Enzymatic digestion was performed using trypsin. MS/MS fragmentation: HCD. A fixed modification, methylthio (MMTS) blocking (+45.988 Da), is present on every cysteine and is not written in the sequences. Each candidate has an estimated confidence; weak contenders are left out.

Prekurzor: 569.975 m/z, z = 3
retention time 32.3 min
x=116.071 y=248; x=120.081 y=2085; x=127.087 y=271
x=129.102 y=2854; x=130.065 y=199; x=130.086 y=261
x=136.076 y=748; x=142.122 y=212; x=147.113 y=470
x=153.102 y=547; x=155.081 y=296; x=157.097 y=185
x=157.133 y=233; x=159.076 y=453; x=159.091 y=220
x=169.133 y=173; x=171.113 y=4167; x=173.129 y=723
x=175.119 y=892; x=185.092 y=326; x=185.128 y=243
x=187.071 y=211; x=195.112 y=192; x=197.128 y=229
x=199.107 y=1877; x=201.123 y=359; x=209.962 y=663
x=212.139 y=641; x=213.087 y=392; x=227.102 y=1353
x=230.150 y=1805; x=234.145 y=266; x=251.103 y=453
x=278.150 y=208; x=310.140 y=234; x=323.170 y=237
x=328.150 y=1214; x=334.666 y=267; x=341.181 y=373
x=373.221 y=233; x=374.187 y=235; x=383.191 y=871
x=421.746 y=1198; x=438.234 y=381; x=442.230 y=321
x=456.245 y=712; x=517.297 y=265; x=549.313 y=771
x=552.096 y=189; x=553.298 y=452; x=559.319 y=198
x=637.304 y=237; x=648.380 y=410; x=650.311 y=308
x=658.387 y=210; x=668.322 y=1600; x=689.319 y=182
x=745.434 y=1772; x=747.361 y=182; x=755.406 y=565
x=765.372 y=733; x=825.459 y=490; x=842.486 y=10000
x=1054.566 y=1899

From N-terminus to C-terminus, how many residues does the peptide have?
It has 15 residues.

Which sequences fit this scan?
TPPETKPDPPVNFLR
Probability: 0.98

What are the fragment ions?
y1 (175.119), y4 (549.313), y5 (648.380), y6 (745.434), y6(2+) (373.221), y7 (842.486), y7(2+) (421.746), y9 (1054.566), y13(2+) (755.406), b2 (199.107), y7-17 (825.459), b3-18 (278.150), a2 (171.113), int. PV-28 (169.133), int. PD-28 (185.092), int. PP (195.112), int. PV (197.128), int. TK-18 (212.139), int. PD (213.087), int. PE (227.102), int. TK (230.150), int. PDP (310.140), int. PET (328.150), int. KPD (341.181), int. KPDP (438.234), int. TKPD (442.230), int. PETK (456.245), int. PPETK (553.298), int. PETKPD (668.322), Imm-F (120.081)